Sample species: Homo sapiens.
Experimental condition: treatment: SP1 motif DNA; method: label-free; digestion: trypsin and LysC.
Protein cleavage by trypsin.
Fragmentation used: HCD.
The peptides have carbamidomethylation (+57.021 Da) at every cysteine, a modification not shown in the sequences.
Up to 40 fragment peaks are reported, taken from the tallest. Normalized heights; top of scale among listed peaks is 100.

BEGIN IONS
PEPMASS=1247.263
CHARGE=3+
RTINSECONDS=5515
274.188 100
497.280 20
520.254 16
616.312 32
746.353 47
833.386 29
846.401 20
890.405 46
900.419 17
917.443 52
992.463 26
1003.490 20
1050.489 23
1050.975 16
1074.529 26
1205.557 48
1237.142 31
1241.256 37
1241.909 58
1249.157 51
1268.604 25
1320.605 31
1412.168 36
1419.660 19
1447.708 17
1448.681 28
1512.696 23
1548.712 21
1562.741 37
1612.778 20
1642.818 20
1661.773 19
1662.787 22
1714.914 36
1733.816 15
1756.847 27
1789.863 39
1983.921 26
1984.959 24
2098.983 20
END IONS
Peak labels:
  274.188 y2
  917.443 b8
  1205.557 y11
  746.353 y6
  890.405 y8
  1789.863 y17
  1241.256 precursor-H2O+++
  1562.741 y30++
  1412.168 y27++
  616.312 b5
  1320.605 y12
  833.386 y7
  1756.847 b16
  1983.921 y19
  1074.529 y10
  992.463 y19++
  1662.787 y15 isotope
  1548.712 y14
  2098.983 y20
  1003.490 y9
  846.401 b7
  1419.660 y13
  1661.773 y15
  900.419 b8-NH3
  1447.708 y28++
  520.254 y4
  1733.816 b33++
Likeliest peptide: KEMQVTEAPVTQEAVN(+0.98)GHGALEVDMALGSPEMDVR (high, 85%); or KEMQVTEAPVTQ(+0.98)EAVNGHGALEVDMALGSPEMDVR (very low, 10%)
Same sequence; the site is what is uncertain.
Modifications: deamidation on N16
Formula: C156H255N43O57S3
Matched intensity: 69%
From protein: DNA-directed RNA polymerase I subunit RPA34 (POLR1G, O15446)
Residues: 177-211
Taxon: Homo sapiens
Measured neutral mass: 3738.767 Da
Residues whose order the peaks leave open: K1-V5, T6-E7, P9-V15, G17-H18, G19-A20, P30-E31, M32-D33, V34-R35